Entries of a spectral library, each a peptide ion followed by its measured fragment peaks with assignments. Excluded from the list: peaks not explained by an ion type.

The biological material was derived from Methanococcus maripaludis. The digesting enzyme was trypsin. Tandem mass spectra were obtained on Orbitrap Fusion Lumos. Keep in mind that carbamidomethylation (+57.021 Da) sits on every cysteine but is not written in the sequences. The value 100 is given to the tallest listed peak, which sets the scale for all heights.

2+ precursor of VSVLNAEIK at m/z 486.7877
86.10 | 100% = immonium L/I; 873.50 | 87% = y8; 687.40 | 77% = y6; 786.47 | 54% = y7; 187.11 | 48% = b2;
159.11 | 46% = a2; 574.32 | 46% = y5; 268.17 | 28% = b3-H2O; 260.20 | 27% = y2; 129.10 | 14% = y1-H2O;
147.11 | 11% = y1; 460.28 | 11% = y4; 102.05 | 10% = immonium E; 389.24 | 10% = y3
Estimated probability: 0.99

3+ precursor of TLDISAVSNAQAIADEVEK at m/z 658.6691
187.14 | 100% = a2; 690.33 | 76% = y6; 874.45 | 70% = y8; 803.41 | 58% = y7; 330.16 | 46% = b3;
215.14 | 30% = b2; 1002.50 | 24% = y9; 619.29 | 23% = y5; 201.12 | 18% = IS internal; 276.15 | 15% = y2;
258.14 | 14% = y2-H2O; 375.22 | 14% = y3; 504.26 | 14% = y4; 985.48 | 14% = y9-NH3; 601.31 | 13% = b6;
1274.61 | 13% = y12; 273.12 | 13% = SNA internal; 583.31 | 13% = b6-H2O; 202.08 | 12% = SN internal; 700.38 | 12% = b7;
157.13 | 11% = AI-CO internal; 229.12 | 10% = LD internal; 200.10 | 10% = AQ internal; 486.25 | 10% = y4-H2O; 1073.54 | 10% = y10;
316.11 | 9% = ADE internal; 387.19 | 9% = DISA internal; 147.11 | 8% = y1; 298.14 | 8% = DIS-H2O internal; 972.49 | 8% = b10;
415.25 | 7% = a4; 682.37 | 7% = b7-H2O; 443.24 | 7% = b4; 415.18 | 7% = ADEV internal; 492.75 | 7% = y9-H2O²⁺;
1187.58 | 6% = y11; 401.18 | 6% = SNAQ internal; 245.08 | 5% = DE internal; 769.40 | 5% = b8-H2O; 185.13 | 5% = AI internal;
984.49 | 5% = y9-H2O; 512.26 | 5% = b5-H2O; 316.15 | 5% = DIS internal; 372.19 | 4% = AVSN internal; 300.15 | 4% = IAD internal;
344.15 | 4% = DEV internal; 785.41 | 4% = y7-H2O
Estimated probability: 0.99

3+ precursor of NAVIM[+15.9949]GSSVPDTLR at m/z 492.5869
601.33 | 100% = y5; 301.17 | 36% = y5²⁺; 389.25 | 27% = y3; 504.28 | 21% = y4; 285.16 | 17% = b3;
158.09 | 13% = a2; 175.12 | 10% = y1; 186.09 | 8% = b2; 787.43 | 8% = y7; 398.24 | 7% = b4;
584.30 | 6% = y5-NH3; 213.09 | 5% = PD internal; 205.06 | 5% = M[+15.9949]G internal; 314.13 | 5% = PDT internal; 261.13 | 5% = IM[+15.9949] internal;
931.48 | 4% = y9; 758.35 | 4% = b8-H2O; 545.27 | 4% = b5; 318.15 | 4% = IM[+15.9949]G internal; 700.40 | 4% = y6;
185.09 | 3% = PD-CO internal; 360.19 | 2% = VIM[+15.9949] internal; 292.16 | 2% = y5-H2O²⁺; 288.20 | 2% = y2; 528.25 | 2% = b5-NH3;
776.36 | 2% = b8; 487.25 | 2% = y4-NH3; 405.18 | 2% = IM[+15.9949]GS internal; 671.32 | 2% = b7-H2O; 583.32 | 2% = y5-H2O;
268.13 | 2% = b3-NH3; 257.16 | 2% = a3; 292.10 | 2% = M[+15.9949]GS internal; 274.08 | 2% = M[+15.9949]GS-H2O internal; 381.21 | 2% = b4-NH3;
271.18 | 1% = y2-NH3
Estimated probability: 0.99

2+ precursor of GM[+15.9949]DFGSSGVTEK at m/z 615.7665
764.37 | 100% = y8; 1026.47 | 81% = y10; 320.09 | 59% = b3; 377.20 | 46% = y3; 205.06 | 41% = b2;
911.44 | 40% = y9; 707.35 | 23% = y7; 620.32 | 23% = y6; 141.06 | 19% = b2-CH4SO; 256.09 | 19% = b3-CH4SO;
583.77 | 19% = prec-CH4SO²⁺; 533.29 | 17% = y5; 439.16 | 13% = a4; 147.11 | 13% = y1; 258.14 | 11% = y2-H2O;
276.15 | 9% = y2; 746.36 | 8% = y8-H2O; 1008.46 | 8% = y10-H2O; 235.11 | 8% = DF-CO internal; 129.10 | 7% = y1-H2O;
263.07 | 7% = M[+15.9949]D internal; 120.08 | 7% = immonium F; 302.08 | 6% = b3-H2O; 476.27 | 5% = y4; 130.09 | 5% = y1-NH3;
467.16 | 4% = b4; 893.43 | 4% = y9-H2O; 231.10 | 4% = TE internal; 403.16 | 3% = b4-CH4SO; 320.12 | 3% = DFG internal;
359.19 | 3% = y3-H2O; 790.33 | 3% = b9-CH4SO; 263.10 | 3% = DF internal; 689.34 | 3% = y7-H2O; 460.18 | 2% = b5-CH4SO;
691.27 | 2% = b8-CH4SO; 203.10 | 2% = TE-CO internal; 747.35 | 2% = y8-NH3
Estimated probability: 0.99